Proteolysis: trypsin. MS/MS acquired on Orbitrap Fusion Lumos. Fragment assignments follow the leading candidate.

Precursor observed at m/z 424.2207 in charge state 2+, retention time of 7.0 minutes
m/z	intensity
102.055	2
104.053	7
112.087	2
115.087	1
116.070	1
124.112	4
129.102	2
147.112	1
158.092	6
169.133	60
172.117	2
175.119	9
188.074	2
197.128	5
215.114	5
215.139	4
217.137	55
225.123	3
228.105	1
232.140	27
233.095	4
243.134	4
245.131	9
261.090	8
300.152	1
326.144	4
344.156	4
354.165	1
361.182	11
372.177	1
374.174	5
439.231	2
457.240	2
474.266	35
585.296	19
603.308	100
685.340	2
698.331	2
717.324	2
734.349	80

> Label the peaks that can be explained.
102.055 [imm(E)], 104.053 [imm(M)], 112.087 [imm(R-NH3)], 158.092 [y1-NH3+], 175.119 [y1+], 215.114 [y2-NH3+], 215.139 [EL-CO internal], 217.137 [a2+], 225.123 [EL-H2O internal], 232.140 [y2+], 233.095 [ME-CO internal], 243.134 [EL internal], 245.131 [b2+], 261.090 [ME internal], 344.156 [y3-NH3+], 354.165 [ELE-H2O internal], 361.182 [y3+], 372.177 [ELE internal], 374.174 [b3+], 457.240 [y4-NH3+], 474.266 [y4+], 585.296 [y5-H2O+], 603.308 [y5+], 717.324 [y6-NH3+], 734.349 [y6+]

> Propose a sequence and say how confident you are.
IMELEGR (secure, 99%)

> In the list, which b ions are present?
b2 and b3.

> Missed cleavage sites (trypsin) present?
No.